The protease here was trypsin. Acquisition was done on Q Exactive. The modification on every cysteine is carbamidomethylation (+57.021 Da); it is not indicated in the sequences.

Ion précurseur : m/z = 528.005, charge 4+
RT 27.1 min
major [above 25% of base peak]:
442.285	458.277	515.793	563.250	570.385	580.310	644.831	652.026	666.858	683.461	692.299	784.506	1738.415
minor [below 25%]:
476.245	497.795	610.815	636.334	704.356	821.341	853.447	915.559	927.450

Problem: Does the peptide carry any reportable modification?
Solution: None.

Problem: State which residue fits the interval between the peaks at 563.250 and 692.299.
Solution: Gap 129.049: glutamate (E), residue mass 129.043.

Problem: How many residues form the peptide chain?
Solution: Number of residues: 17.

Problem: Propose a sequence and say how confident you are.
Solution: YRENEEEEDMTIKPAVR (confidence 99%)

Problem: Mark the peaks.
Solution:
442.29  y4
683.46  y6
784.51  y7
915.56  y8
458.28  y8(2+)
515.79  y9(2+)
580.31  y10(2+)
644.83  y11(2+)
563.25  b4
692.30  b5
821.34  b6

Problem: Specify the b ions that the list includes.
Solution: b4, b5 and b6.